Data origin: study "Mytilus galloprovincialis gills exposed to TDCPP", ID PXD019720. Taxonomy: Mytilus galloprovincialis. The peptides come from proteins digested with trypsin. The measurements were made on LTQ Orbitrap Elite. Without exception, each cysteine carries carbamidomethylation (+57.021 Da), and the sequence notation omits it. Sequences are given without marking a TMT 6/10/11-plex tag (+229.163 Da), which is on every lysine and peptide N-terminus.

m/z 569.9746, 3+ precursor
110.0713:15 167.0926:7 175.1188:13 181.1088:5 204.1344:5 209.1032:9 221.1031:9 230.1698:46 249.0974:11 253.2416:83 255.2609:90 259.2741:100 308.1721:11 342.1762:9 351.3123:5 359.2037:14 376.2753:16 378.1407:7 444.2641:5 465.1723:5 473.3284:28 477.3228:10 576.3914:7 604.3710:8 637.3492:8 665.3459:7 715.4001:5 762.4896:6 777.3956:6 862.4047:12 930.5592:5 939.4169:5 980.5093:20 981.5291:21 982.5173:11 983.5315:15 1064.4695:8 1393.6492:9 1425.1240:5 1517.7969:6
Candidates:
1. GKSDMATAEPSR	90%
Molecular formula: C65[13C]8H124N18[15N]2O24S; Calculated mass: 1706.9027 Da; Share of listed intensity explained: 15%; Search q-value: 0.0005; From protein: Uncharacterized protein (MGAL_10B019148, A0A8B6G795); Residues: 4-15; Observed mass: 1706.902 Da
Interpreted peaks:
y1	175.1188
whole tag	230.1698
y3-17	342.1762
y3	359.2037
y8	862.4047
y10	1064.4695